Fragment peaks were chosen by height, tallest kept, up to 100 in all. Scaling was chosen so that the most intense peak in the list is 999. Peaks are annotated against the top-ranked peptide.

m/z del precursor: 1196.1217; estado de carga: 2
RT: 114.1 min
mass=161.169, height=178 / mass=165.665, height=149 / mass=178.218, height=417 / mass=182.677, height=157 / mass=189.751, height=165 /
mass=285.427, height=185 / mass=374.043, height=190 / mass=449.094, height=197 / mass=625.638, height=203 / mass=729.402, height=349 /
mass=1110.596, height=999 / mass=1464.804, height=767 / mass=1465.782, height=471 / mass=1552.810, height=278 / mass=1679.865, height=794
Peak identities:
| m/z | ion |
|---|---|
| 729.402 | y6 |
| 1110.596 | y10 |
| 1464.804 | y14 |
| 1679.865 | y17 |
Best candidate: GGVGEAAAVGASPASVPGLNPTLGWR
Est. probability: 0.60
Other contenders: something unlisted [0.40]
Measured neutral mass: 2390.229 Da

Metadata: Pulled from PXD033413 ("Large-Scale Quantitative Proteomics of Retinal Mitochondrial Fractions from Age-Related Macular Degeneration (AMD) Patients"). This one is from Homo sapiens. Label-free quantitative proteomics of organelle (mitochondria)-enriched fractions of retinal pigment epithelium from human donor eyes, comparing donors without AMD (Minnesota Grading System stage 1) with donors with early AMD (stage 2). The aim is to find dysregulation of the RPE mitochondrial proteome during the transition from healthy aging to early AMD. Sample conditions: material: retinal pigment epithelium, organelle-enriched fraction; clinical group: no AMD (Minnesota Grading System stage 1). Digestion was done with trypsin. Run on Orbitrap Fusion Lumos.